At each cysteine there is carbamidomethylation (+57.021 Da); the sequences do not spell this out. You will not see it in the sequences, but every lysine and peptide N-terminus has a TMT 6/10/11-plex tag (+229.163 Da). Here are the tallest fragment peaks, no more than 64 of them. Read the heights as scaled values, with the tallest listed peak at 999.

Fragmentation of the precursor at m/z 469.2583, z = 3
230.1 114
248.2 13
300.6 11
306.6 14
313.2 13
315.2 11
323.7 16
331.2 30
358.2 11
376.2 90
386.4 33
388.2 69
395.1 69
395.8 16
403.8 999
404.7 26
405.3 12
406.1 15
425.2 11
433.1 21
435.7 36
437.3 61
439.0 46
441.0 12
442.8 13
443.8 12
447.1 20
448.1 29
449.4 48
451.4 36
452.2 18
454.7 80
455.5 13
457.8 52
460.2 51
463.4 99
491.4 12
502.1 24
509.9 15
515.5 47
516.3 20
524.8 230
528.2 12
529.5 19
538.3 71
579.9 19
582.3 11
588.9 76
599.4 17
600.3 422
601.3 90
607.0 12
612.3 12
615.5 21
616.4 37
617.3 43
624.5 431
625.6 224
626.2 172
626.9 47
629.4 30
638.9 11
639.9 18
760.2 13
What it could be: {"TGPDCNRK": "probable, 95%"}
Formula: C52[13C]8H102N16[15N]2O18S; Precursor error: -1.3 ppm; Share of listed intensity explained: 43%; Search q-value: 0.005; From protein: L-dopachrome tautomerase (Dct, P29812); Residues: 114-121; Observed mass: 1404.753 Da; Cleavage: one end was not made by the enzyme
Fragment annotation:
* 403.8 = y4^2+
* 600.3 = b4
* 463.4 = prec-H2O^3+
* 601.3 = b4 iso1
* 376.2 = y1
* 538.3 = y7^2+
* 388.2 = b2
* 331.2 = b1

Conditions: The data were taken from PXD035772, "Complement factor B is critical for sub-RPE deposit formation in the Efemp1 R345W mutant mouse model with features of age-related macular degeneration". The sample analysed here came from Mus musculus. Enzyme: trypsin. Mass spectrometer: Orbitrap Fusion Lumos. Fragmentation method: CID. Fragment m/z values are accurate only to about 0.5.